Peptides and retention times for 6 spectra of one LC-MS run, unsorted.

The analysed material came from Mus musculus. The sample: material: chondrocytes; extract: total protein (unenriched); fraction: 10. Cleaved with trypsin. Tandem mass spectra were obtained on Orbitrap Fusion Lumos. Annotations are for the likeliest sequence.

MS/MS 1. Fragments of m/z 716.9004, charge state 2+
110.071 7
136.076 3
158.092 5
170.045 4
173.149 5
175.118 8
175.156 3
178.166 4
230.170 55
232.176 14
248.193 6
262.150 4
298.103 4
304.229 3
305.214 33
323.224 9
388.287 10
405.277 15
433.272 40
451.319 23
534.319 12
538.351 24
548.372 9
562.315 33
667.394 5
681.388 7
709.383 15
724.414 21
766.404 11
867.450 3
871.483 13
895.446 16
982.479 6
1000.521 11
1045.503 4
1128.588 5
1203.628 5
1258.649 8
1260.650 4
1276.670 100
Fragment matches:
m/z 305.21: intact tag
m/z 405.28: a1
m/z 433.27: b1
m/z 451.32: y1
m/z 534.32: a2
m/z 538.35: y2
m/z 562.32: b2
m/z 667.39: y3
m/z 681.39: a3
m/z 709.38: b3
m/z 724.41: y4
m/z 766.40: b4
m/z 867.45: a5
m/z 871.48: y5
m/z 895.45: b5
m/z 982.48: b6
m/z 1000.52: y6
Top candidate: [TMTpro]-QEFGESK[TMTpro], 0.99
Elution time: 51.3 minutes

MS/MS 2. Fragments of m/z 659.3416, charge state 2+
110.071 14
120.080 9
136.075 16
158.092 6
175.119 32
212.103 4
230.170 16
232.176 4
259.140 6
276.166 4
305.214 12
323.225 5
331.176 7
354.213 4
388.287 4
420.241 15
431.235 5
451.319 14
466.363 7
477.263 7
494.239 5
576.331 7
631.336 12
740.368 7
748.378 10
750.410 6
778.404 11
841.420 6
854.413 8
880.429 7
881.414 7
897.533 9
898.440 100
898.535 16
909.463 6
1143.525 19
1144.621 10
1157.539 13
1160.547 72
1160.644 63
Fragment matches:
m/z 120.08: immonium F
m/z 136.08: immonium Y
m/z 158.09: y1-17
m/z 175.12: y1
m/z 212.10: internal GPG
m/z 259.14: y2-17
m/z 276.17: y2
m/z 305.21: intact tag
m/z 420.24: b1
m/z 477.26: b2
m/z 631.34: b4
m/z 750.41: a5
m/z 778.40: b5
m/z 841.42: y7
m/z 880.43: y8-18
m/z 881.41: y8-17
m/z 898.44: y8
Top candidate: [TMTpro]-DGPGFYTTR, 0.99
Elution time: 54.1 minutes

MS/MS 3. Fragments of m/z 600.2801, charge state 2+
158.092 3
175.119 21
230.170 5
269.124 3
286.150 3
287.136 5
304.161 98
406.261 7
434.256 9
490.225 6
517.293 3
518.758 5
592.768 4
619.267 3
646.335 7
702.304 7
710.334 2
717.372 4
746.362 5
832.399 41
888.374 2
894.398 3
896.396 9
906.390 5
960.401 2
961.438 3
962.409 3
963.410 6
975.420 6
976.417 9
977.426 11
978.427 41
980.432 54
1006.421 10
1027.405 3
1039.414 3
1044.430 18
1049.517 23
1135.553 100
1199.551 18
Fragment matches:
m/z 158.09: y1-17
m/z 175.12: y1
m/z 286.15: y2-18
m/z 287.14: y2-17
m/z 304.16: y2
m/z 406.26: a1
m/z 434.26: b1
m/z 490.23: y4
m/z 517.29: b2-64
m/z 619.27: y5
m/z 646.34: b3-64
m/z 702.30: y6-64
m/z 710.33: b3
m/z 717.37: b4-64
m/z 832.40: b5-64
m/z 896.40: b5
m/z 961.44: b6-64
m/z 1199.55: p
Top candidate: [TMTpro]-EM[Oxidation]EADER, 0.99
Elution time: 19.4 minutes

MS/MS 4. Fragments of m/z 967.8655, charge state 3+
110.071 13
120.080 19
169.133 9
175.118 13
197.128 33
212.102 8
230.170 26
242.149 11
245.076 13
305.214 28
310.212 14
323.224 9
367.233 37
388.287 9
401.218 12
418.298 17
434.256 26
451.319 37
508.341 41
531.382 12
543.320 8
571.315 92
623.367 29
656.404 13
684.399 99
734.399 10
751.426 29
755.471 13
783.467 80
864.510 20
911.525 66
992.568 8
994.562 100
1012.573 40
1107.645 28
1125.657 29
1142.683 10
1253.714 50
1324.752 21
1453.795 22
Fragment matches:
m/z 110.07: immonium H
m/z 242.15: internal LQ
m/z 245.08: internal DE
m/z 305.21: intact tag
m/z 434.26: b1
m/z 451.32: y1
m/z 508.34: y2
m/z 543.32: a2
m/z 571.32: b2
m/z 623.37: y3
m/z 656.40: a3
m/z 684.40: b3
m/z 734.40: y4-17
m/z 751.43: y4
m/z 755.47: a4
m/z 783.47: b4
m/z 864.51: y5
m/z 911.53: b5
m/z 992.57: y6
m/z 994.56: b6-18
m/z 1012.57: b6
m/z 1107.65: b7-18
m/z 1125.66: b7
m/z 1253.71: b8
m/z 1324.75: b9
m/z 1453.80: b10
Top candidate: [TMTpro]-EHLVQTLQAEVDELQIQDGK[TMTpro], 0.99
Elution time: 109.0 minutes

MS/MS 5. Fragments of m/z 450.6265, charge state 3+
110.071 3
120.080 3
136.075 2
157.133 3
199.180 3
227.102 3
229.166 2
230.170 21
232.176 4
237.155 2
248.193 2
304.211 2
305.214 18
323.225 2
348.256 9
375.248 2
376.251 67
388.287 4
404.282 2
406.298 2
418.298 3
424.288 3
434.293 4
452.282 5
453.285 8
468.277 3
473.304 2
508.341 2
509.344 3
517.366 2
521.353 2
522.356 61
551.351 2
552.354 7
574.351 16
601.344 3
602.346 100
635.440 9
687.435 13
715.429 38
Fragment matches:
m/z 227.10: internal PE
m/z 305.21: intact tag
m/z 348.26: a1
m/z 376.25: b1
m/z 434.29: y1-17
m/z 473.30: b2
m/z 522.36: y2
m/z 574.35: a3
m/z 602.35: b3
m/z 635.44: y3
m/z 687.44: a4
m/z 715.43: b4
Top candidate: [TMTpro]-APELLAK[TMTpro], 0.95
Elution time: 79.7 minutes

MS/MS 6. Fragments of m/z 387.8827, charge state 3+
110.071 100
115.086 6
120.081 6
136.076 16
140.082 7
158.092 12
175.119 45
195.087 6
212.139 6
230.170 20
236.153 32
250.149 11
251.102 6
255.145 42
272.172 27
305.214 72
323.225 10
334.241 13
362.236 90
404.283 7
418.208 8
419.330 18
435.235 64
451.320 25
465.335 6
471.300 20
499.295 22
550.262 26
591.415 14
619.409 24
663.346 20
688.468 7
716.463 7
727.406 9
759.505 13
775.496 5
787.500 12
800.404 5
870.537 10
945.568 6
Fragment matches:
m/z 110.07: immonium H
m/z 136.08: immonium Y
m/z 158.09: y1-17
m/z 175.12: y1
m/z 250.15: b2^2
m/z 255.15: y2-17
m/z 272.17: y2
m/z 305.21: intact tag
m/z 334.24: a1
m/z 362.24: b1
m/z 418.21: y3-17
m/z 435.24: y3
m/z 471.30: a2
m/z 499.30: b2
m/z 550.26: y4
m/z 663.35: y5
m/z 727.41: b4
m/z 800.40: y6
Top candidate: [TMTpro]-GHLDYPR, 0.99
Elution time: 39.2 minutes